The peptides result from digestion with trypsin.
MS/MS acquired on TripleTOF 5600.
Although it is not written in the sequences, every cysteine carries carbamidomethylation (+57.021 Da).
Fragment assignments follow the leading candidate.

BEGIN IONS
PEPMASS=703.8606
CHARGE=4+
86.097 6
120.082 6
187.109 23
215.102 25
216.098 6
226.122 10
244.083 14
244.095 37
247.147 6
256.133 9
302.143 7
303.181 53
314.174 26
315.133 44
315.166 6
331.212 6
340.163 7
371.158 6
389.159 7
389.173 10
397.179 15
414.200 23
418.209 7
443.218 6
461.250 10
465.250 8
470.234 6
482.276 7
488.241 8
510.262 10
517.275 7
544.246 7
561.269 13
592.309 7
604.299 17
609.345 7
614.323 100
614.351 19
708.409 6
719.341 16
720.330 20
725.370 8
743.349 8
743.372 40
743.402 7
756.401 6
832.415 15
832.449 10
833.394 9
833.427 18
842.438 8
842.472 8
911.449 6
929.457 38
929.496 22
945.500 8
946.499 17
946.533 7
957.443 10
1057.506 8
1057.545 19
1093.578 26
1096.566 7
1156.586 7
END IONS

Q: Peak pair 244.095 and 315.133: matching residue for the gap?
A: The gap comes to 71.038. The residue that fits is alanine (A), residue mass 71.037.

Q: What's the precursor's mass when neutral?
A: First m/z − 1.00728, then × 4: 2811.413 Da.

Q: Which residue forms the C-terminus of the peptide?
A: Residue: arginine (R).

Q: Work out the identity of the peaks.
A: y2 at 303.181, y3 at 418.209, y4 at 517.275, y5 at 614.323, y6 at 743.372, y7 at 842.438, y8 at 929.457, y9 at 1057.545, y10 at 1156.586, b2 at 244.095, b3 at 315.133, b4 at 414.200, b5 at 561.269, b9 at 957.443, y6-18 at 725.370, y8-18 at 911.449, b4-17 at 397.179, b5-17 at 544.246, a2 at 216.098, int. VS at 187.109, int. VD at 215.102, int. PQ at 226.122, int. VF at 247.147, int. VDV at 314.174, int. VQS at 315.166, int. PQN at 340.163, immonium L/I at 86.097, immonium F at 120.082

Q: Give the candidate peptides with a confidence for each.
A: DQAVFPQNGLVVSSVDVQSVEPVDQR
Match confidence: 99%
Other contenders: none close

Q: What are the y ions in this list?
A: y2, y3, y4, y5, y6, y7, y8, y9 and y10.

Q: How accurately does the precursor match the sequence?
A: theoretical_mz=703.8583; error=+3.3 ppm.